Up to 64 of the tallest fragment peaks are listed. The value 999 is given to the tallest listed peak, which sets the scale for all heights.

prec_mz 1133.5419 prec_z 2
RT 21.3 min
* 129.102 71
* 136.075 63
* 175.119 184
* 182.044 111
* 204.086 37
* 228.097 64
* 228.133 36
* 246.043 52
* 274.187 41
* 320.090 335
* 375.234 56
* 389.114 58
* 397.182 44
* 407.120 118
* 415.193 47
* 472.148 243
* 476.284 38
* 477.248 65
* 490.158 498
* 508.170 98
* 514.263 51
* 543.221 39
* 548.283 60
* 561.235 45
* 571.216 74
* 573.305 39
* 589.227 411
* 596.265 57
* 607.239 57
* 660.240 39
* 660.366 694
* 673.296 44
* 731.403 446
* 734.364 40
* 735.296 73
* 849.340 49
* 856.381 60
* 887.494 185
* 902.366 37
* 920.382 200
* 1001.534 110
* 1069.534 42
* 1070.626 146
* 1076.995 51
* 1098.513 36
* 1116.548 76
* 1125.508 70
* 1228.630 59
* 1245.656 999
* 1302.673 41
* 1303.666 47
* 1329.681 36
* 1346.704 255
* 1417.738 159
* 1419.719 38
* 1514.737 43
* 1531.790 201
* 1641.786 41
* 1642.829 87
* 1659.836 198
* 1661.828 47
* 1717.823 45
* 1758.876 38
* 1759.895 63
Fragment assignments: 175.119 (y1); 228.133 (internal VQ); 274.187 (y2); 320.090 (b2); 375.234 (y3); 389.114 (b3-H2O); 407.120 (b3); 415.193 (internal QNAT); 476.284 (y4); 490.158 (b4-H2O); 508.170 (b4); 589.227 (b5-H2O); 607.239 (b5); 660.366 (y6); 731.403 (y7); 735.296 (b6); 849.340 (b7); 856.381 (b8-CH4SO); 887.494 (y9); 902.366 (b8-H2O); 920.382 (b8); 1001.534 (y10); 1228.630 (y12-NH3); 1245.656 (y12); 1329.681 (y13-NH3); 1346.704 (y13); 1417.738 (y14); 1531.790 (y15); 1642.829 (y16-NH3); 1659.836 (y16)
Matches:
* (cam)-DM(ox)STVQNATPFNGVAPSTTVR - fair
* D(cam)M(ox)STVQNATPFNGVAPSTTVR - speculative
These differ only in where the modification sits.

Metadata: This one is from Arabidopsis thaliana. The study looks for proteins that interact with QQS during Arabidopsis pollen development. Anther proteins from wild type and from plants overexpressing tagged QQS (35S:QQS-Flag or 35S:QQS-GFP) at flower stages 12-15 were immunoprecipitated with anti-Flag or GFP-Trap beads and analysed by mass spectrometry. Experimental condition: material: anthers; time: flower stage 12-15; extract: immunoprecipitate. Peptides were generated by digestion with trypsin. Instrument: LTQ; fragmentation: HCD.